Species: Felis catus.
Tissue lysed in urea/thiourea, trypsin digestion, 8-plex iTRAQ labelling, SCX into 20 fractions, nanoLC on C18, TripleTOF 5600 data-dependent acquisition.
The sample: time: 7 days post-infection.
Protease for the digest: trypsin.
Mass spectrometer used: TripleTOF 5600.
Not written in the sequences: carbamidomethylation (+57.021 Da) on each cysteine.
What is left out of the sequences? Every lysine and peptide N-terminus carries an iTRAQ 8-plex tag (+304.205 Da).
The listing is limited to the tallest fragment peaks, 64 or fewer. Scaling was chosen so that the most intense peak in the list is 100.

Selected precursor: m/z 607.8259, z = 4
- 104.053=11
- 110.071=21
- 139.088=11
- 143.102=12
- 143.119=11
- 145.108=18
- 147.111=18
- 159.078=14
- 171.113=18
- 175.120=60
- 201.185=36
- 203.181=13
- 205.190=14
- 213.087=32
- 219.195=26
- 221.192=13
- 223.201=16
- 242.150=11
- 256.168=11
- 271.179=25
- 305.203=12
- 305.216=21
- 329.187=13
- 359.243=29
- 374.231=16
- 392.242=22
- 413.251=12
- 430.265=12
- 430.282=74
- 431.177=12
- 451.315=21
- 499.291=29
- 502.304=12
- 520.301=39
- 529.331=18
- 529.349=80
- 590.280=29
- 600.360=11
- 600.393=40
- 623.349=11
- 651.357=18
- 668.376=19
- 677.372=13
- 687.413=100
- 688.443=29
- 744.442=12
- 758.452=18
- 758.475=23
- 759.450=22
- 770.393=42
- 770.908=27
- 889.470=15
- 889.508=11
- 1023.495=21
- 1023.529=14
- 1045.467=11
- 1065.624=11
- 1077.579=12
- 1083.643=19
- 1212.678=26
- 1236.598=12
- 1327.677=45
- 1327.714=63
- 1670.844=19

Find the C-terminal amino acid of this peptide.
R, arginine.

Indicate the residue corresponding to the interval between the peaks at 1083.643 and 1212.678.
The gap equals 129.035 and corresponds to glutamate (E), which has a residue mass of 129.043.

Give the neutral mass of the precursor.
The m/z less the proton mass (1.00728), all multiplied by 4, is 2427.274 Da.

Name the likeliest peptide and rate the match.
1. SQMKEDPDMASAVAAIR - confident, 99%

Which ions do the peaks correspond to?
687.413 is y7 | 529.349 is y5 | 430.282 is y4 | 1327.714 is b6 | 175.120 is y1 | 770.393 is b8(2+) | 600.393 is y6 | 520.301 is b2 | 213.087 is int DP | 359.243 is y3 | 1212.678 is b5 | 271.179 is y2-NH3 | 392.242 is b1 | 1083.643 is b4 | 1670.844 is b9 | 171.113 is int AV | 758.452 is y8 | 889.470 is y14(2+) | 677.372 is int KED | 413.251 is y4-NH3 | 104.053 is Imm-M | 1065.624 is b4-H2O | 143.119 is int AV-CO | 242.150 is int AVA | 623.349 is a3 | 889.508 is y9

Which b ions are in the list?
b1, b2, b4, b5, b6, b8 and b9.